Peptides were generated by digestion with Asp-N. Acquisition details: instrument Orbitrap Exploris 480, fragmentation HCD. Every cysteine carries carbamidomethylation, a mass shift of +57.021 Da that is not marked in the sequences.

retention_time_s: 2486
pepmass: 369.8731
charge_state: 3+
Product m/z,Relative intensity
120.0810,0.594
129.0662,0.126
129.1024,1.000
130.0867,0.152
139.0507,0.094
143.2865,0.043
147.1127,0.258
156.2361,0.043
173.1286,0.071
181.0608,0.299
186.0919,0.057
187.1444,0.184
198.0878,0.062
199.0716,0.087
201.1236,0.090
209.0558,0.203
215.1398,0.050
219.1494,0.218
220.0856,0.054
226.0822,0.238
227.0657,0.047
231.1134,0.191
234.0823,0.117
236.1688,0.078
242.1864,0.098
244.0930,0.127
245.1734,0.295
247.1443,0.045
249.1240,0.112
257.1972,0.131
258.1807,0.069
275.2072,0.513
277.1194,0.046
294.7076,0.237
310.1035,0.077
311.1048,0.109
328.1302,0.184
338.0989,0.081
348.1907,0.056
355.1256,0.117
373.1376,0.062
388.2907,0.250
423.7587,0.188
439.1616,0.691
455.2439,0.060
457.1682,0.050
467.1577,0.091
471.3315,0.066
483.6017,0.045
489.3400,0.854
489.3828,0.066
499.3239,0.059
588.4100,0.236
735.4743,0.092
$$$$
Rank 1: DQEVFLKTK (70%); else DQEFVLKTK (20%); else DQEVFLTKK (10%)
Fragment matches for the leading candidate:
* 147.1127 = y1
* 489.3400 = y4
* 245.1734 = y4^2+
* 735.4743 = y6
* 244.0930 = b2
* 373.1376 = b3
* 129.1024 = y1-18
* 130.0867 = y1-17
* 471.3315 = y4-18
* 236.1688 = y4-18^2+
* 423.7587 = y7-18^2+
* 226.0822 = b2-18
* 227.0657 = b2-17
* 355.1256 = b3-18
* 120.0810 = Imm-F